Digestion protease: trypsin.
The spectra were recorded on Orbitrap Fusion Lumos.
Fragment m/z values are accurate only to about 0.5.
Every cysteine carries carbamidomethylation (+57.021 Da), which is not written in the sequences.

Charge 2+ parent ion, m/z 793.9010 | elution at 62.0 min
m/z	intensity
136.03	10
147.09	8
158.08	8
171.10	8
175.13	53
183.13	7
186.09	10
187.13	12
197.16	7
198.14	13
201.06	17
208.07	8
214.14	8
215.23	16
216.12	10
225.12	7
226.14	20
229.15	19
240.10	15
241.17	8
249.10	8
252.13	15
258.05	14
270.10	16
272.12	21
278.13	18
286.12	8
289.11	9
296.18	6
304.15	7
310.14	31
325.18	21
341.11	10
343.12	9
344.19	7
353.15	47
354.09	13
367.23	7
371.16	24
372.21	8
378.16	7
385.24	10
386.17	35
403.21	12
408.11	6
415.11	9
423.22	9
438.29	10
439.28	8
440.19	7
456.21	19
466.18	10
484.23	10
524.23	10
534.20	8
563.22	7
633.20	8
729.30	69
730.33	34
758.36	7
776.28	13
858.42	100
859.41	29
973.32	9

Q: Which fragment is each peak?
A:
175.13	y1+ +R
304.15	y2+ +E
403.21	y3+ +V
534.20	y4+ +M
633.20	y5+ +V
858.42	y7+ +PQ
973.32	y8+ +D
729.30	b7+
158.08	y1-NH3+
286.12	y2-H2O+
385.24	y3-H2O+
386.17	y3-NH3+
198.14	b2-H2O+
484.23	b5-NH3+
730.33	b7+ iso1
859.41	y7+ iso1

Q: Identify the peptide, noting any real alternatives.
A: SKNNGIDPQVMVER, secure, 99%

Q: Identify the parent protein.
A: Leucine--tRNA ligase (leuS, Q8XBN8), residues 623 to 636.

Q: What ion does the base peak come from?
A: m/z 858.42 is labelled y7+, which refers to the last 7 residues (PQVMVER), charge 1+.